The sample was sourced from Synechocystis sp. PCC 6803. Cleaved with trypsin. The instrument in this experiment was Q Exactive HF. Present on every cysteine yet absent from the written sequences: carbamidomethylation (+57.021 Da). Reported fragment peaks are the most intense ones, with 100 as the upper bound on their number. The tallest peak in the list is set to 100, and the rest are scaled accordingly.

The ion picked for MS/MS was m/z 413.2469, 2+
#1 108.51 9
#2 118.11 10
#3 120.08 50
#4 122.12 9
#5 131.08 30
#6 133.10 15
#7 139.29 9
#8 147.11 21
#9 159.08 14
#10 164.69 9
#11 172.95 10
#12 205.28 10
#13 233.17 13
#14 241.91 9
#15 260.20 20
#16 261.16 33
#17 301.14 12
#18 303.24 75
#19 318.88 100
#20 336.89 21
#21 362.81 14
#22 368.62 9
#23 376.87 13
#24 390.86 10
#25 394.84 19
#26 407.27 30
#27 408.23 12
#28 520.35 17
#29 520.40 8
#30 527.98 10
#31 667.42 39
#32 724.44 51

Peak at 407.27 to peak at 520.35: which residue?
Between the peaks lies a gap of 113.08, matching leucine or isoleucine (L/I), for which the residue mass is 113.08.

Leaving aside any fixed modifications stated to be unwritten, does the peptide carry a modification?
No, nothing to report.

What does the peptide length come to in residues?
Its length is 7 residues.

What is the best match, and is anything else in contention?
{"TGFLFIK": 0.99}

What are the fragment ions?
120.08 imm(F), 131.08 a2, 147.11 y1, 159.08 b2, 260.20 y2, 407.27 y3, 408.23 internal FLF, 520.35 y4, 667.42 y5, 724.44 y6

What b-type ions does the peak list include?
b2.

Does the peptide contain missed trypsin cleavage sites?
No, none.